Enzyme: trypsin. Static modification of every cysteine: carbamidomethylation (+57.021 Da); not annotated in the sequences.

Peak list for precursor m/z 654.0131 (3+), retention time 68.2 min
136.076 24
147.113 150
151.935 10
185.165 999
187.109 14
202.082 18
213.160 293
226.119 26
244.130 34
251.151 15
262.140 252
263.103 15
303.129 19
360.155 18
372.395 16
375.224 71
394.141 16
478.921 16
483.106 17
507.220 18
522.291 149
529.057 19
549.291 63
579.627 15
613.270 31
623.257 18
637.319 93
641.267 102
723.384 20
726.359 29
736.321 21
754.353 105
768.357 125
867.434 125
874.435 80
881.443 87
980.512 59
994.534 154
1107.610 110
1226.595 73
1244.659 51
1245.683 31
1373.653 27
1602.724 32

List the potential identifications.
LVSGGTSNHLLLMDFLDK (confident)

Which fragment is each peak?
{"147.11": "y1", "262.14": "y2", "375.22": "y3", "522.29": "y4", "637.32": "y5", "768.36": "y6", "881.44": "y7", "994.53": "y8", "1107.61": "y9", "1244.66": "y10", "723.38": "y12++", "874.44": "y16++", "213.16": "b2", "244.13": "y2-H2O", "185.17": "a2", "980.51": "p++", "187.11": "int(VS)", "202.08": "int(SN)", "251.15": "int(HL)", "263.10": "int(DF)", "303.13": "int(TSN)", "394.14": "int(MDF)"}

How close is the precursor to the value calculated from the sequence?
From the calculated m/z, 654.0118, an error of +2.0 ppm follows.

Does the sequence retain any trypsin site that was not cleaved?
The peptide contains none.